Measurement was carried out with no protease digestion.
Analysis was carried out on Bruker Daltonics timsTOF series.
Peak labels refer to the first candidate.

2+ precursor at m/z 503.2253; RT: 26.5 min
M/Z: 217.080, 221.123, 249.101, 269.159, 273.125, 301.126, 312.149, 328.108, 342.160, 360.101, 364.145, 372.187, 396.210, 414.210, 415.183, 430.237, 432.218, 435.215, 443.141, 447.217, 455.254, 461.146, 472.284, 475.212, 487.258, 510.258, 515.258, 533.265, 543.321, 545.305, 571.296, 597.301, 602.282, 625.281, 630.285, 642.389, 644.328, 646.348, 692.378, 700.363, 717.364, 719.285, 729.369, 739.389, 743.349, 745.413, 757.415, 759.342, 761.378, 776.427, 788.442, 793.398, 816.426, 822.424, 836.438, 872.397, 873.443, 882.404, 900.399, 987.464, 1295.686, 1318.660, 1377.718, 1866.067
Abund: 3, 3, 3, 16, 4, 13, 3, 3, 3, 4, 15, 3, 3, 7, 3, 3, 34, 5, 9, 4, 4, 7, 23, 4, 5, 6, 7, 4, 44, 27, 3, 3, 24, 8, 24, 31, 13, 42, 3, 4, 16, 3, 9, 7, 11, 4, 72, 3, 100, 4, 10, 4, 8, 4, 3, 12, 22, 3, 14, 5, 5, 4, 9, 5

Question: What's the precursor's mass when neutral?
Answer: 1004.436 Da, which is the difference m/z − 1.00728 multiplied by 2.

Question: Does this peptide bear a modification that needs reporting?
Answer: No, none to report.

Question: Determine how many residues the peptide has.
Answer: It contains 8 residues.

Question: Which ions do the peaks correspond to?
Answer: y2 +HL at 269.16 | y3 +Y at 432.22 | y4 +I at 545.31 | y5 +T at 646.35 | y6 +D at 761.38 | b3 +DED at 360.10 | b4 +T at 461.15 | y3-H2O at 414.21 | y6-H2O²⁺ at 372.19 | b4-H2O at 443.14 | b6-H2O at 719.29 | a2 at 217.08 | internal TIYH at 515.26

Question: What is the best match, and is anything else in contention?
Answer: DEDTIYHL
Probability correct: 99%
Lower-ranked matches: n/a